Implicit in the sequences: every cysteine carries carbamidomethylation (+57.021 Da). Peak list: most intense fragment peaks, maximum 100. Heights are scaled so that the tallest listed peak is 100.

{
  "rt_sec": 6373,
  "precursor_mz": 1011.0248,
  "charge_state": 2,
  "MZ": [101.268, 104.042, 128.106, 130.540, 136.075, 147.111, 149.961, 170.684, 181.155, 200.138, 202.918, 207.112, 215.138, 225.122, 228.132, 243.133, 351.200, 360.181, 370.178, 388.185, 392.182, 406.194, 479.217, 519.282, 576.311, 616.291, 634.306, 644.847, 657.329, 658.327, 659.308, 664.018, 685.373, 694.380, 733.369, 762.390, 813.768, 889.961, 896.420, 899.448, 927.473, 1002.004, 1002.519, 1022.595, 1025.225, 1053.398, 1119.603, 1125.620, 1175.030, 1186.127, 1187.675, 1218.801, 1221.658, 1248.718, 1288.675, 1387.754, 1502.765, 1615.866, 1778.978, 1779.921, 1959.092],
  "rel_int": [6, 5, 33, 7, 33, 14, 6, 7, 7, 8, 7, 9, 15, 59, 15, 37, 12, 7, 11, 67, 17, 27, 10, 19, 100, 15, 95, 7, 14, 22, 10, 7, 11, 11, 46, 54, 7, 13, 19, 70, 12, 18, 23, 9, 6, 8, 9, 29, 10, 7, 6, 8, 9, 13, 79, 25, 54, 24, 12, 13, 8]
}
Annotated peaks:
y1 +K: 147.111
y3 +GF: 351.200
y5 +PQ: 576.311
y6 +W: 762.390
y7 +H: 899.448
y9 +LI: 1125.620
y10 +Y: 1288.675
y10 2+: 644.847
y11 +V: 1387.754
y11 2+: 694.380
y12 +D: 1502.765
y13 +L: 1615.866
y14 2+ +Y: 889.961
b2 +[Acetyl]-LS: 243.133
b3 +Y: 406.194
b4 +L: 519.282
b5 +D: 634.306
b6 +V: 733.369
b2-H2O: 225.122
b3-H2O: 388.185
b5-H2O: 616.291
a1: 128.106
a2: 215.138
precursor-NH3 2+: 1002.519
int. YLD: 392.182
Imm-Y: 136.075
Proposed sequence: [Acetyl]-LSYLDVYLIHWPQGFK (confidence 0.99)
Mods: acetylation on the N-terminus
Molecular formula: C100H141N21O24
Precursor mass error: -5.3 ppm
Matched intensity: 74%
Observed mass: 2020.035 Da

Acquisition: The sample originates from Homo sapiens. Cleaved with trypsin. The fragmentation method was HCD.